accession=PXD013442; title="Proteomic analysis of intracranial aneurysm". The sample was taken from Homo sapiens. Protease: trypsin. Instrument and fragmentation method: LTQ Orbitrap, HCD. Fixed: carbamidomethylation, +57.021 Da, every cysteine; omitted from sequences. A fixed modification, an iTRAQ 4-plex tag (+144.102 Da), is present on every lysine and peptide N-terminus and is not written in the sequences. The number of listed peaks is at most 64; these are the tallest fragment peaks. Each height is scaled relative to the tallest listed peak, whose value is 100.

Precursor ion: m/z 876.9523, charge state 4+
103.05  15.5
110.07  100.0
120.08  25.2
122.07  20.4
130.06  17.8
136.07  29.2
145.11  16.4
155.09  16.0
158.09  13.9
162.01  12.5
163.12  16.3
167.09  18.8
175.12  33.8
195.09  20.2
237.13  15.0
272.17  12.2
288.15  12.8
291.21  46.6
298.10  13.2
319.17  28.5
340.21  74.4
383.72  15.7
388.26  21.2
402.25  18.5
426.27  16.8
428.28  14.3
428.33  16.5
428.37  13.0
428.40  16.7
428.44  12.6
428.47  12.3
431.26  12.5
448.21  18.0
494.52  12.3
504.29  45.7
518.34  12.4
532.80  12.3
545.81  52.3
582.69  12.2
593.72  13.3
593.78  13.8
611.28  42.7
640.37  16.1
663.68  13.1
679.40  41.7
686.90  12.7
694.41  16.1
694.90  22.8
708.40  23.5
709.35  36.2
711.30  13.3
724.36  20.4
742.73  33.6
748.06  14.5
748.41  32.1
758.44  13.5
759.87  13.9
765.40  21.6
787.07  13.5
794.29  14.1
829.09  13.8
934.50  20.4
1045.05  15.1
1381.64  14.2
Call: FKDSIQTLGHVDSSGQVHCVSPLLYESGR 90%
Elemental formula: C147[13C]6H242N42[15N]2O48S
Monoisotopic mass: 3503.7711 Da
Precursor error: +2.6 ppm
Matched intensity: 52%
Bonds covered: 12 of 28
Taxon: Homo sapiens
Marked peaks: [(175.12, "y1"), (319.17, "y3"), (448.21, "y4"), (611.28, "y5"), (724.36, "y6"), (934.50, "y8"), (709.35, "y12^2+"), (679.40, "b3"), (340.21, "b3^2+"), (383.72, "b4^2+"), (504.29, "b6^2+"), (708.40, "b10^2+"), (663.68, "b16^3+"), (158.09, "y1-NH3"), (431.26, "b5-H2O^2+"), (545.81, "b7-H2O^2+"), (167.09, "int(GH-CO)"), (195.09, "int(GH)"), (237.13, "int(HV)"), (298.10, "int(HC)"), (110.07, "Imm-H"), (120.08, "Imm-F"), (136.07, "Imm-Y"), (145.11, "cleaved tag")]